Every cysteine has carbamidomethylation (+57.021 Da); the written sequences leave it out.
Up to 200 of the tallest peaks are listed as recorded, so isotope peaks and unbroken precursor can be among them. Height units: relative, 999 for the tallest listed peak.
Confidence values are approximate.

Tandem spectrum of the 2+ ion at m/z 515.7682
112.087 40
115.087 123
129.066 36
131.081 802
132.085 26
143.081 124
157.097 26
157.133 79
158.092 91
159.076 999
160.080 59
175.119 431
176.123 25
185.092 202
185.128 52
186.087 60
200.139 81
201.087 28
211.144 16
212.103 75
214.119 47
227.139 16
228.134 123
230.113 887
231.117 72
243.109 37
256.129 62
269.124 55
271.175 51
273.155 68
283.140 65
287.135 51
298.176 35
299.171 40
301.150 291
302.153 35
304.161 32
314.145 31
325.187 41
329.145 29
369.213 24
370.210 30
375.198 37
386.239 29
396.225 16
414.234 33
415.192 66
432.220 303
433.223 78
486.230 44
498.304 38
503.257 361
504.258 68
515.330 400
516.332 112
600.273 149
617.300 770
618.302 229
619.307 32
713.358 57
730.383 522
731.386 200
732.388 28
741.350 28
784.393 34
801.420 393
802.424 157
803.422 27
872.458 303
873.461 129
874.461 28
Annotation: 175.119 y1; 304.161 y2; 375.198 y3; 432.220 y4; 503.257 y5; 617.300 y6; 730.383 y7; 801.420 y8; 872.458 y9; 159.076 b2; 230.113 b3; 301.150 b4; 414.234 b5; 158.092 y1-NH3; 287.135 y2-NH3; 415.192 y4-NH3; 486.230 y5-NH3; 600.273 y6-NH3; 713.358 y7-NH3; 784.393 y8-NH3; 212.103 b3-H2O; 283.140 b4-H2O; 396.225 b5-H2O; 131.081 a2; 273.155 a4; 386.239 a5; 115.087 int AA-CO; 129.066 int AG; 143.081 int AA; 157.133 int AL-CO; 185.128 int AL; 186.087 int NA; 200.139 int LN-CO; 201.087 int AE; 214.119 int AAA; 228.134 int LN; 243.109 int NAG; 299.171 int ALN; 314.145 int NAGA; 329.145 int AGAE; 370.210 int AALN; 112.087 imm. R-NH3; 132.085 a2 M+1; 160.080 b2 M+1; 176.123 y1 M+1; 231.117 b3 M+1; 302.153 b4 M+1; 433.223 y4 M+1; 504.258 y5 M+1; 618.302 y6 M+1; 619.307 y6 M+2; 731.386 y7 M+1; 732.388 y7 M+2; 802.424 y8 M+1; 803.422 y8 M+2; 873.461 y9 M+1; 874.461 y9 M+2
Top hit: SAAALNAGAER
Est. probability: 0.99
Alternatives: none close
Modified residues: none | Elemental formula: C41H71N15O16 | Monoisotopic mass: 1029.5203 Da | Precursor mass error: +1.5 ppm | Explained intensity: 89% | Protein match: Gas vesicle protein (Synpcc7942_1253, Q31NT6) | Location: 33-43 | Precursor neutral mass: 1029.522 Da

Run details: Sample source (organism): Synechococcus elongatus PCC 7942 = FACHB-805. Digestion enzyme: trypsin. Mass spectrometer used: Q Exactive.